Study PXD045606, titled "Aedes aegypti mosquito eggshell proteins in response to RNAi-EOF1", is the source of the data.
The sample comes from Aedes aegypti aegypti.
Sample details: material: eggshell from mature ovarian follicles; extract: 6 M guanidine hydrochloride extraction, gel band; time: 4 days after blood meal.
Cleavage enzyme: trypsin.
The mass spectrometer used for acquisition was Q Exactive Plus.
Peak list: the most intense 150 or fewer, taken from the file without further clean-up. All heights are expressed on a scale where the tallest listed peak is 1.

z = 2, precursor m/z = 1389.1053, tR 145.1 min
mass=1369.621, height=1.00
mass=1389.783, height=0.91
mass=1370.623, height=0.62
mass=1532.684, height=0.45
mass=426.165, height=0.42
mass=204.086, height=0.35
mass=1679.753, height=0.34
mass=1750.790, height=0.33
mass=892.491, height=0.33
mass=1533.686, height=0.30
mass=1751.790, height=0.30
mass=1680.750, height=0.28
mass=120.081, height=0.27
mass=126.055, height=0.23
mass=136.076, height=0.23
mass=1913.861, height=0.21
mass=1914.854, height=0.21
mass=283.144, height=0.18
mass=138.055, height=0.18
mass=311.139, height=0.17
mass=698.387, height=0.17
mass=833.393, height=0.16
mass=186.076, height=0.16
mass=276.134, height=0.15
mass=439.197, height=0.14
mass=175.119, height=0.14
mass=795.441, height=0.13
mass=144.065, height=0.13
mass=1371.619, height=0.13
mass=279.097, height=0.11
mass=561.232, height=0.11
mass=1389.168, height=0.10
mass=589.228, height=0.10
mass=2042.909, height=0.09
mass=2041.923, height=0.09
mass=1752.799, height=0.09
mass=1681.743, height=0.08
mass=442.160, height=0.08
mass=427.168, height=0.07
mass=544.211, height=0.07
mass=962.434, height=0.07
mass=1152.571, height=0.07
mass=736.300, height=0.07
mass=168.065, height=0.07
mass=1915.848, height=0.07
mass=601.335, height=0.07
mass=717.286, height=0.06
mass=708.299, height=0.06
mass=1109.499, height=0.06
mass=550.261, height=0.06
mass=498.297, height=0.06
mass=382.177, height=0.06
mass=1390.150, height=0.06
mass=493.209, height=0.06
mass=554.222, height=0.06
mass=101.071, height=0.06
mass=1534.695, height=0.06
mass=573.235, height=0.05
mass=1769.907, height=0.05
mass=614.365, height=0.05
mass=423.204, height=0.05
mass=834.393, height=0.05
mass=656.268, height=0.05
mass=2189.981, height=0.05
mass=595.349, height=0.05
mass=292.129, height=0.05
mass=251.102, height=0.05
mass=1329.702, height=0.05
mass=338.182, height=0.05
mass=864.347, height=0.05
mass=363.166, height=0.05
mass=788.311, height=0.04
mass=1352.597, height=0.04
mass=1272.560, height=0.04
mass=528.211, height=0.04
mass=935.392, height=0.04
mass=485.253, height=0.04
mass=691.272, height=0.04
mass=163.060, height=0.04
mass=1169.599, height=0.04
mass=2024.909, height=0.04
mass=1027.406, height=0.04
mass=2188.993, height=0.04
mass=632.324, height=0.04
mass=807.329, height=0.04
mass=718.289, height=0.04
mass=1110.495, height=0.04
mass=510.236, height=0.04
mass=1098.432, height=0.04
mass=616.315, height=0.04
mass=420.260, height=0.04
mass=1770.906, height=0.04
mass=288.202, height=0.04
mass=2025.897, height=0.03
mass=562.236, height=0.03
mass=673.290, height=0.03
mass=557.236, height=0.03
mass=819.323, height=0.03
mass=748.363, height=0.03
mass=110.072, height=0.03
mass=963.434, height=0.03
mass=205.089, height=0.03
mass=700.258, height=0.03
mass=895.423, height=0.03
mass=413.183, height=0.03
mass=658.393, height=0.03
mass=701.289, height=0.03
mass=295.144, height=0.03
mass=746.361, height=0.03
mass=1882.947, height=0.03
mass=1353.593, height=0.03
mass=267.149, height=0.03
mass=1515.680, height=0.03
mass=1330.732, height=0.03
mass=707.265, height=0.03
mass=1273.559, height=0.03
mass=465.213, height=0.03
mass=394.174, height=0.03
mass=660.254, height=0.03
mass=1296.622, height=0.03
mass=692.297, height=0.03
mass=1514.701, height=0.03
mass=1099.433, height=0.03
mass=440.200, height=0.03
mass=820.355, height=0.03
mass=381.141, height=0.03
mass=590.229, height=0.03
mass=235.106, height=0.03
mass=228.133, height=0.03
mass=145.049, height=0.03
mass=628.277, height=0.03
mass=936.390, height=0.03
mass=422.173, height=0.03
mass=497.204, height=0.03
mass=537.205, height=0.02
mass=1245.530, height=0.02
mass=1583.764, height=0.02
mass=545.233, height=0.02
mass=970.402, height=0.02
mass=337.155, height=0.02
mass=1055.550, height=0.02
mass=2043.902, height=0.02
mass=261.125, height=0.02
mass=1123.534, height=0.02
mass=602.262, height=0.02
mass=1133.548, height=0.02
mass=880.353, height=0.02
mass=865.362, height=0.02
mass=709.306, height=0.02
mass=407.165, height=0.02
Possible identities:
* FYDYFQYAFYPYFESNFFYR - 99%
Modifications: none
Elemental formula: C143H165N25O34
Mass error: +0.3 ppm
Bonds covered: 18 of 19
Precursor neutral mass: 2776.196 Da
Ion assignments: 101.071 = immonium Q | 120.081 = immonium F | 136.076 = immonium Y | 175.119 = y1 | 235.106 = int YA | 251.102 = int YD-CO | 261.125 = int YP | 267.149 = int FF-CO | 276.134 = int FQ | 279.097 = int YD | 283.144 = a2 | 292.129 = int QY | 295.144 = int FF | 311.139 = b2 | 338.182 = y2 | 363.166 = int QYA | 382.177 = int YAF | 426.165 = b3 | 427.168 = b3 isotope | 439.197 = int YFQ | 440.200 = int YFQ isotope | 442.160 = int YDY | 485.253 = y3 | 510.236 = int FQYA | 554.222 = int DYFQ | 561.232 = a4 | 562.236 = a4 isotope | 589.228 = b4 | 590.229 = b4 isotope | 602.262 = int YFQY | 632.324 = y4 | 708.299 = a5 | 709.306 = a5 isotope | 736.300 = b5 | 746.361 = y5 | 833.393 = y6 | 834.393 = y6 isotope | 864.347 = b6 | 962.434 = y7 | 963.434 = y7 isotope | 1027.406 = b7 | 1109.499 = y8 | 1110.495 = y8 isotope | 1245.530 = b9 | 1272.560 = y9 | 1273.559 = y9 isotope | 1352.597 = y10-NH3 | 1353.593 = y10-NH3 isotope | 1369.621 = y10 | 1370.623 = y10 isotope | 1371.619 = y10 2nd isotope | 1532.684 = y11 | 1533.686 = y11 isotope | 1534.695 = y11 2nd isotope | 1679.753 = y12 | 1680.750 = y12 isotope | 1681.743 = y12 2nd isotope | 1750.790 = y13 | 1751.790 = y13 isotope | 1752.799 = y13 2nd isotope | 1913.861 = y14 | 1914.854 = y14 isotope | 1915.848 = y14 2nd isotope | 2024.909 = y15-NH3 | 2025.897 = y15-NH3 isotope | 2041.923 = y15 | 2188.993 = y16 | 2189.981 = y16 isotope